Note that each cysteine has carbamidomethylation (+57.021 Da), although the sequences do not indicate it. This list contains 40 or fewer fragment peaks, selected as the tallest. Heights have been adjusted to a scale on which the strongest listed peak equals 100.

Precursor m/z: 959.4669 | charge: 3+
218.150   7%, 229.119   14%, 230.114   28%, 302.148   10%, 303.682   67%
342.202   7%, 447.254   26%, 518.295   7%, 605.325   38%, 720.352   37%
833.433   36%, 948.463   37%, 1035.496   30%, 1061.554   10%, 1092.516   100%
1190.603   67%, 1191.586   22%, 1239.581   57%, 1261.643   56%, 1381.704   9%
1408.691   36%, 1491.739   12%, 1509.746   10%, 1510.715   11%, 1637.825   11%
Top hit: LDLASYRELEAFTQFGSDLDSATQAK
Match confidence: almost certain, 99%
Next best: none found
Calculated monoisotopic mass: 2875.3876 Da
Intensity explained: 84%
Taxon: Streptococcus mutans
Stretches of unproven order: L1-D2, A4-E8, S17-D18, T23-Q24, A25-K26
What each peak is: y11 at 1092.52; b10 at 1190.60; y12 at 1239.58; b11 at 1261.64; y6 at 605.33; y7 at 720.35; b8 at 948.46; b12 at 1408.69; y8 at 833.43; y10 at 1035.50; internal TQ at 230.11; y4 at 447.25; b2 at 229.12; b13-H2O at 1491.74; b14 at 1637.83; b9 at 1061.55; b13 at 1509.75; y5 at 518.30; y2 at 218.15; b3 at 342.20

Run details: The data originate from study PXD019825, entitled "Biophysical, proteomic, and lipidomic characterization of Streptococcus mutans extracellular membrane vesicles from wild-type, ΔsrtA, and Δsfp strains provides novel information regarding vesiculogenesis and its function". In terms of species, the sample is from Streptococcus mutans serotype C. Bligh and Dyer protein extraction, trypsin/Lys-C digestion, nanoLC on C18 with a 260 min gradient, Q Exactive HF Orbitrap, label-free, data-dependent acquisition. Sample details: material: cytoplasmic membrane; medium: Terleckyj defined medium; genotype: wild type. Protease for the digest: trypsin. Instrument used: Q Exactive HF.